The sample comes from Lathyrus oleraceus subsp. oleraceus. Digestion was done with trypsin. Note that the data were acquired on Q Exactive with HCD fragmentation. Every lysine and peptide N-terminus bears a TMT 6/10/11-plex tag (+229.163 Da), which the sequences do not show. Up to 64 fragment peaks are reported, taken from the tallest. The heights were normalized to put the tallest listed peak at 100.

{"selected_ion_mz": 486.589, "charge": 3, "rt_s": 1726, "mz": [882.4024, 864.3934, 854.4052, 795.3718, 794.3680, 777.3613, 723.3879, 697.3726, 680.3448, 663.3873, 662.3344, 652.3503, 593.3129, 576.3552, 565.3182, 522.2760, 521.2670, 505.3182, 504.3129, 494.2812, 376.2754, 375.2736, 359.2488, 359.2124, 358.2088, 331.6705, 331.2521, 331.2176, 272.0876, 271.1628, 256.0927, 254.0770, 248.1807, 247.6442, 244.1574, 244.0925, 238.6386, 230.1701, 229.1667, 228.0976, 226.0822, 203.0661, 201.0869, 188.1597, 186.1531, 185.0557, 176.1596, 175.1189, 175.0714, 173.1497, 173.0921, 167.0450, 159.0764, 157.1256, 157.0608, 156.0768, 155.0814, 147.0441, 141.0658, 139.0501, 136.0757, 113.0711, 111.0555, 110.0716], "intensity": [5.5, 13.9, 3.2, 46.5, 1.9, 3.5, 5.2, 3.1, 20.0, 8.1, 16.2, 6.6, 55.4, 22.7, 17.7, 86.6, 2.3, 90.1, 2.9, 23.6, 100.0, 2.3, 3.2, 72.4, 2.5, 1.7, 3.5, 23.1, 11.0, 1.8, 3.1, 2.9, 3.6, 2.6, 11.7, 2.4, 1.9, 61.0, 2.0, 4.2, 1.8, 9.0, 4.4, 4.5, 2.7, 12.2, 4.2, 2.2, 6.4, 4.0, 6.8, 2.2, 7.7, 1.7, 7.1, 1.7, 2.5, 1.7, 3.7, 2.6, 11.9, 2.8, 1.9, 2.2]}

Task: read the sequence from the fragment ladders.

With m/z 486.589 and charge 3+, the precursor has a neutral mass of 1456.745 Da.

y series read C-terminus first; origin at water plus a proton (19.018):
y1 376.2754: +357.2576 = K(+229.16)
y2 505.3182: +129.0428 = E
y3 576.3552: +71.0370 = A
y4 663.3873: +87.0321 = S
From the last y ion up to MH+: 794.37 = an unassigned stretch

b ladder from the N-terminus, baseline proton = 1.007:
b1 359.2124: +358.2051 = E with the terminal +229.16
b2 522.2760: +163.0636 = Y
b3 593.3129: +71.0369 = A
b4 680.3448: +87.0319 = S
b5 795.3718: +115.0270 = D
b6 882.4024: +87.0306 = S
Between the last b ion and the whole peptide (MH+ - H2O): 557.34 = an unassigned stretch

Assigned peptide EYASDSAEK, theoretical mass 1456.745 Da.

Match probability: 99%
Fragment assignments: y1 at 376.28; y2 at 505.32; y3 at 576.36; y4 at 663.39; b1 at 359.21; b2 at 522.28; b3 at 593.31; b4 at 680.34; b5 at 795.37; b6 at 882.40; y1-NH3 at 359.25; y2-H2O++ at 244.16; b4-H2O at 662.33; b5-H2O at 777.36; b6-H2O at 864.39; a1 at 331.22; a2 at 494.28; a3 at 565.32; a4 at 652.35; a6 at 854.41; internal AS-H2O at 141.07; internal AS at 159.08; internal AE-CO at 173.09; internal SD-CO at 175.07; internal SD-H2O at 185.06; internal AE at 201.09; internal SD at 203.07; imm. Y at 136.08; whole tag at 230.17